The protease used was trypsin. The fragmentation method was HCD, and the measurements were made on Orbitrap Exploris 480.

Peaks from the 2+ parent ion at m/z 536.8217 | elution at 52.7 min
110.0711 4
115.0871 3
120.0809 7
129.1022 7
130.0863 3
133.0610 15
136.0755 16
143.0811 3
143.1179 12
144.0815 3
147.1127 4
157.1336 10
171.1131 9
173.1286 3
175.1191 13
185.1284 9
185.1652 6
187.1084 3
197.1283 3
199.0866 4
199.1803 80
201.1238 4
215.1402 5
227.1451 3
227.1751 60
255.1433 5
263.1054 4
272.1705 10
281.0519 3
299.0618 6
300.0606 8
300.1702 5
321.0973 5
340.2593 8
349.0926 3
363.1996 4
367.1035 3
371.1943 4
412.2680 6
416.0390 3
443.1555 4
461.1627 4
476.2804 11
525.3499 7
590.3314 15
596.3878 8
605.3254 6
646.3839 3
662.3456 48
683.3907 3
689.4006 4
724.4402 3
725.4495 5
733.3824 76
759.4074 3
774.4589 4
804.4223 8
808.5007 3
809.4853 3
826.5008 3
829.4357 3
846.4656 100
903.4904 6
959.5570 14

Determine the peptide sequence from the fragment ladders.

Precursor neutral mass is 1071.629 Da (m/z 536.8217, charge state 2+).

y ions in order from the C-terminus, measured from water plus a proton (19.018):
y1 175.1191: +156.1013 = R
y3 363.1996: +188.0805 = maybe G + M, or S + T; order not shown
y4 476.2804: +113.0808 = L/I
y5 605.3254: +129.0450 = E
y6 662.3456: +57.0202 = G
y7 733.3824: +71.0368 = A
y8 846.4656: +113.0832 = L/I
y9 959.5570: +113.0914 = L/I
The last y ion falls 113.08 short of MH+, which corresponds to L/I

Here is the b series, read from the N-terminus and starting from a proton (1.007):
b2 227.1751: +226.1678 = tentatively L/I + L/I
b3 340.2593: +113.0842 = L/I

Putting the steps together: LLLAGEL(188.0805 Da)R. This is not a full sequence. Each L may be isoleucine.

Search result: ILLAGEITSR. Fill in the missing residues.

Gap 188.0805 -> TS (188.080)
Total: 1071.629 Da calculated, 1071.629 Da from the precursor.

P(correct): 99%
What each peak is: internal-LA-CO (157.13), y1+ (175.12), internal-LA (185.13), internal-IT-H2O (197.13), a2+ (199.18), internal-IT (215.14), b2+ (227.18), b3+ (340.26), y3+ (363.20), internal-LAGE (371.19), y4+ (476.28), y5+ (605.33), y6+ (662.35), y7+ (733.38), y8-NH3+ (829.44), y8+ (846.47), y9+ (959.56)